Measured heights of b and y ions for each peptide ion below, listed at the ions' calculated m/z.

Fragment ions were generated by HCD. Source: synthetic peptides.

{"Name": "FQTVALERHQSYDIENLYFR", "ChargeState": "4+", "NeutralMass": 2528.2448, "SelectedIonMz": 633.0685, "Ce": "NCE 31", "mz_array": [175.119, 243.129, 276.134, 299.671, 322.187, 377.182, 476.250, 485.251, 525.923, 541.791, 547.287, 598.335, 605.820, 649.336, 685.341, 712.378, 724.346, 730.868, 752.047, 788.381, 841.420, 844.923, 909.444, 935.448, 945.515, 954.504, 966.466, 991.990, 1027.508, 1069.531, 1082.574, 1210.633, 1232.595], "intensity_array": [14, 4, 33, 2, 31, 9, 1, 87, 10, 1, 2, 31, 9, 7, 2, 66, 1, 4, 3, 100, 27, 18, 21, 4, 3, 5, 26, 3, 13, 5, 4, 2, 1], "label": ["y1", "y3++", "b2", "y4++", "y2", "b3", "b4", "y3", "b13+++", "b9++", "b5", "y4", "b10++", "b11++", "y16+++", "y5", "y11++", "b12++", "y18+++", "b13++", "y6", "b14++", "b15++", "y14++", "b8", "y7", "b16++", "y15++", "y16++", "y8", "b9", "b10", "y9"]}

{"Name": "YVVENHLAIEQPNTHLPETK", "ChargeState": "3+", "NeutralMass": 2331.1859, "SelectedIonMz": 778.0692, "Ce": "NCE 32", "mz_array": [147.113, 248.160, 263.139, 428.222, 463.740, 474.256, 518.775, 587.340, 605.293, 724.399, 739.386, 742.352, 855.436, 926.473, 939.489, 1035.534, 1036.542, 1168.600, 1296.658], "intensity_array": [38, 62, 50, 11, 9, 100, 23, 23, 11, 15, 18, 23, 24, 43, 23, 23, 63, 25, 15], "label": ["y1", "y2", "b2", "b7++", "b8++", "y4", "y9++", "y5", "b5", "y6", "y13++", "b6", "b7", "b8", "y8", "y18++", "y9", "b10", "b11"]}

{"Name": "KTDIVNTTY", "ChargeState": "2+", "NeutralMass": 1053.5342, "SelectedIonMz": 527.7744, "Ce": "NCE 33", "mz_array": [182.081, 230.150, 279.168, 283.129, 336.190, 345.177, 384.177, 386.714, 458.261, 498.219, 557.329, 597.288, 671.372, 710.372, 772.420, 873.468], "intensity_array": [100, 4, 3, 38, 3, 11, 2, 5, 29, 1, 47, 1, 21, 2, 17, 11], "label": ["y1", "b2", "b5++", "y2", "b6++", "b3", "y3", "b7++", "b4", "y4", "b5", "y5", "b6", "y6", "b7", "b8"]}

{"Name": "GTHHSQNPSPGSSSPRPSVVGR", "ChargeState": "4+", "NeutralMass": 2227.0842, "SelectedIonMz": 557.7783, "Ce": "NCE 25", "mz_array": [159.076, 175.119, 324.646, 381.668, 428.234, 430.194, 433.194, 434.262, 473.710, 477.778, 489.595, 520.226, 521.294, 522.236, 527.609, 550.747, 564.810, 593.320, 641.847, 648.285, 681.295, 685.363, 690.679, 733.889, 762.328, 790.911, 946.413], "intensity_array": [1, 1, 1, 9, 18, 8, 1, 1, 34, 1, 7, 1, 1, 1, 1, 1, 1, 5, 100, 1, 1, 4, 1, 7, 8, 1, 2], "label": ["b2", "y1", "b6++", "b7++", "y13+++", "b8++", "b4", "y8++", "b9++", "y9++", "y15+++", "b5", "y10++", "b10++", "y16+++", "b11++", "y11++", "y12++", "y13++", "b6", "b14++", "y14++", "y20+++", "y15++", "b7", "y16++", "b9"]}

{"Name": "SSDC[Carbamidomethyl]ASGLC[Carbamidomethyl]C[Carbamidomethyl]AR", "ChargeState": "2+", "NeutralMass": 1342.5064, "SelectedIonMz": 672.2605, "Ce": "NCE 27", "mz_array": [175.071, 175.119, 246.156, 290.098, 406.187, 450.129, 521.166, 527.715, 566.217, 608.198, 679.301, 736.323, 823.355, 894.392, 1054.423, 1169.450], "intensity_array": [4, 7, 5, 8, 11, 11, 11, 13, 37, 6, 13, 57, 100, 46, 15, 7], "label": ["b2", "y1", "y2", "b3", "y3", "b4", "b5", "y9++", "y4", "b6", "y5", "y6", "y7", "y8", "y9", "y10"]}

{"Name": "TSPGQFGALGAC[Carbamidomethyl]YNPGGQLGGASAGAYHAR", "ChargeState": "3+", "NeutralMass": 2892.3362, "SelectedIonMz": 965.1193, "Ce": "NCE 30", "mz_array": [175.119, 189.087, 246.156, 343.161, 383.215, 416.707, 471.220, 509.247, 546.278, 565.789, 617.315, 618.288, 629.818, 658.329, 674.337, 686.839, 735.366, 745.374, 746.347, 792.387, 832.406, 859.431, 873.919, 903.443, 916.452, 953.934, 960.465, 987.489, 989.453, 1017.486, 1017.964, 1074.506, 1110.024, 1130.570, 1138.535, 1147.520, 1212.069, 1258.629, 1315.650, 1353.135, 1372.672, 1469.724], "intensity_array": [7, 5, 8, 2, 8, 5, 2, 6, 10, 2, 4, 2, 1, 5, 23, 3, 64, 16, 9, 6, 29, 2, 4, 11, 2, 6, 27, 2, 4, 100, 14, 8, 2, 31, 13, 1, 8, 6, 8, 2, 8, 29], "label": ["y1", "b2", "y2", "b4", "y3", "y8++", "b5", "y11++", "y4", "y12++", "y5", "b6", "y13++", "y14++", "y6", "y15++", "y16++", "y7", "b8", "y17++", "y8", "b9", "y18++", "y9", "b10", "y19++", "y10", "b11", "y20++", "y11", "y21++", "y22++", "y23++", "y12", "y24++", "b12", "y25++", "y13", "y14", "y28++", "y15", "y16"]}

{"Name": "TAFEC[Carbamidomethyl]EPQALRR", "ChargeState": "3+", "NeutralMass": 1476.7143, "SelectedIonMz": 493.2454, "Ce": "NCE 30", "mz_array": [173.092, 175.119, 320.160, 370.730, 435.251, 515.267, 579.788, 653.322, 688.841, 740.453], "intensity_array": [16, 8, 2, 13, 3, 38, 43, 100, 13, 2], "label": ["b2", "y1", "b3", "y6++", "y7++", "y8++", "y9++", "y10++", "y11++", "y6"]}

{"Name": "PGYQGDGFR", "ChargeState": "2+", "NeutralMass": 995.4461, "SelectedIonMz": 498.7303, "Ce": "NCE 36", "mz_array": [155.081, 175.119, 247.622, 318.145, 322.187, 340.162, 379.209, 421.693, 446.203, 494.236, 503.225, 551.257, 618.252, 679.316, 842.379, 899.401], "intensity_array": [60, 18, 1, 16, 2, 1, 89, 1, 4, 7, 1, 52, 2, 39, 32, 100], "label": ["b2", "y1", "y4++", "b3", "y2", "y6++", "y3", "y7++", "b4", "y4", "b5", "y5", "b6", "y6", "y7", "y8"]}